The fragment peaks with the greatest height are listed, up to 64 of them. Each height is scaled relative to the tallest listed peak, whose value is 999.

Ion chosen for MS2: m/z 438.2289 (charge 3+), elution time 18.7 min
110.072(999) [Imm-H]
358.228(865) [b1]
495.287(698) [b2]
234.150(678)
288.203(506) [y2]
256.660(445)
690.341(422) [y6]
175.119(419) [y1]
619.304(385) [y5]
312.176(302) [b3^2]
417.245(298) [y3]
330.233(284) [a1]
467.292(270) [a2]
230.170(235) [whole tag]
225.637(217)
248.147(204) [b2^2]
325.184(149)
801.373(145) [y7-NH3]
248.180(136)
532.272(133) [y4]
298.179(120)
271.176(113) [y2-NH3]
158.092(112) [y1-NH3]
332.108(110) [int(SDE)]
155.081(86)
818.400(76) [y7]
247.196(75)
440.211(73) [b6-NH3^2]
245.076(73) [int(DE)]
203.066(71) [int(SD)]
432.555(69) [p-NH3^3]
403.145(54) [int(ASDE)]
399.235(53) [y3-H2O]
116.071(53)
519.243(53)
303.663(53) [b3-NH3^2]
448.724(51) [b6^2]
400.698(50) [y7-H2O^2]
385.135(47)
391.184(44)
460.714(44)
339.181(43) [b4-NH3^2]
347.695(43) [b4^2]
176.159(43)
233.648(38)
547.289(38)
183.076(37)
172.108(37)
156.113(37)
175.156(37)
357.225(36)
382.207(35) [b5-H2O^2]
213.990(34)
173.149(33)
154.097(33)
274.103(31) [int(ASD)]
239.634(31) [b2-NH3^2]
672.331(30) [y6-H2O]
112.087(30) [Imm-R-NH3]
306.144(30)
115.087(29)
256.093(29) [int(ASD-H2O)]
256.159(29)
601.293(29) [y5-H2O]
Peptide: [TMT6plex]-QHQASDEIR
How sure: high
Could also be: none close
Modifications: a TMT 6/10/11-plex tag on the N-terminus
Molecular formula: C51[13C]4H90N17[15N]O19
Theoretical neutral mass: 1311.6734 Da
Precursor mass error: -6.5 ppm
Matched intensity: 74%
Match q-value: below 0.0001
Precursor neutral mass: 1311.665 Da
Residues whose order the peaks leave open: none

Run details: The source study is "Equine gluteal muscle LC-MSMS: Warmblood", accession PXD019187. The specimen is from Equus caballus. Sample conditions: strain: Warmblood; material: gluteus medius muscle; mixed groups: myofibrillar myopathy and control horses in one TMT10 set; extract: RIPA buffer protein extract, tryptic peptides. Digest: trypsin. MS used: Q Exactive HF.